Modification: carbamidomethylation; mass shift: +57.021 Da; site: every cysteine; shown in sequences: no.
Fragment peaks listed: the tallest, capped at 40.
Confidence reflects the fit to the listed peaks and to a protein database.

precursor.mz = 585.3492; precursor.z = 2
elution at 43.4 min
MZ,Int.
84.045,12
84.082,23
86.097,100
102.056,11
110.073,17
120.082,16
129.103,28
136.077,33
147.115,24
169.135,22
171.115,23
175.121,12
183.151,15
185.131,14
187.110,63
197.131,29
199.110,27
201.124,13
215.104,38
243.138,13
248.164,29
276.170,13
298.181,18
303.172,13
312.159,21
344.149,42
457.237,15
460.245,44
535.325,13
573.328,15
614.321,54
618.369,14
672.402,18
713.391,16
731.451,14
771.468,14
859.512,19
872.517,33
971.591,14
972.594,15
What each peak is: y1 at 147.115, y2 at 248.164, y4 at 460.245, y5 at 573.328, y6 at 672.402, y7 at 771.468, y8 at 872.517, y9 at 971.591, b2 at 199.110, b3 at 298.181, y1-H2O at 129.103, a2 at 171.115, imm. K-NH3 at 84.082, imm. L/I at 86.097, y9 M+1 at 972.594
Best hit: TPVTVVLPDTK
Assignment confidence: firm, 99%
Could also be: none found
Modified residues: none; Intensity explained: 44%; Source protein: 116 kDa U5 small nuclear ribonucleoprotein component (EFTUD2, Q15029); Protein's organism: Homo sapiens; Precursor neutral mass: 1168.684 Da; Peptide ends: one end was not made by the enzyme; Stretches of unproven order: T1-P2, P8-D9

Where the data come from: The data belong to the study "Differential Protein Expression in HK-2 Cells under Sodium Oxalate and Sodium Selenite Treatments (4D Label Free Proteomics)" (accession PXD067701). Origin (species): Homo sapiens. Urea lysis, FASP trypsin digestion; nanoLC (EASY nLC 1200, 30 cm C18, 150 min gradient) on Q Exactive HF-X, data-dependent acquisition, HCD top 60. Sample conditions: strain: HK-2; material: cells; treatment: sodium oxalate. Enzymatic digestion was performed using trypsin. Ion dissociation was performed by HCD.